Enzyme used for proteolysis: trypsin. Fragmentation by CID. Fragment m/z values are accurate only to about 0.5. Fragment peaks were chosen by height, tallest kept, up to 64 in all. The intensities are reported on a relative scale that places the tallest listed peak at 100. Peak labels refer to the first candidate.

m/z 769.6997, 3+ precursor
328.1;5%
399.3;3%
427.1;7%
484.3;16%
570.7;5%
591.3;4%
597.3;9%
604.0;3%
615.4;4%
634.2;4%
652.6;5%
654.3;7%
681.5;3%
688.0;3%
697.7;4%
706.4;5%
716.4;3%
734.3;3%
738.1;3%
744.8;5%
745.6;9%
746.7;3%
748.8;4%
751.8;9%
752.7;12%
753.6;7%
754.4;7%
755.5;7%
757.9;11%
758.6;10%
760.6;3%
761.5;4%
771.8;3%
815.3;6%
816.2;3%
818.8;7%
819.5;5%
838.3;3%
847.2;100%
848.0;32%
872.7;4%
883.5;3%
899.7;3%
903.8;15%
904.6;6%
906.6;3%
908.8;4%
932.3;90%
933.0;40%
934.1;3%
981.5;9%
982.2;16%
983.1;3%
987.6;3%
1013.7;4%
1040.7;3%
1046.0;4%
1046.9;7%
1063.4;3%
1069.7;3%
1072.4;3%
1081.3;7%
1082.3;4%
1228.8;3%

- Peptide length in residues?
  Length: 20 residues.

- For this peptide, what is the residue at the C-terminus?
  Lysine (K)

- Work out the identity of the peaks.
  - b3-H2O, 328.1
- b4-H2O, 427.1
- b5-H2O, 484.3
- y5, 591.3
- b6-H2O, 597.3
- b6, 615.4
- y11++, 688.0
- y6, 754.4
- b8, 819.5
- y14++, 847.2
- y7, 883.5
- y15++, 903.8
- y16++, 932.3
- y17++, 981.5
- y18++, 1046.0

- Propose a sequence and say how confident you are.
  ESEVGIGFNAYKEEYVDMVK
Confidence in the match: 0.99

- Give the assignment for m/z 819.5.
  The ion observed at m/z 819.5 is b8. It represents the first 8 residues (ESEVGIGF), charge 1+.

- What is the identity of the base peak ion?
  m/z 847.2 is y14++: the last 14 residues (GFNAYKEEYVDMVK), charge 2+.

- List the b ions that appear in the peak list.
  b6 and b8.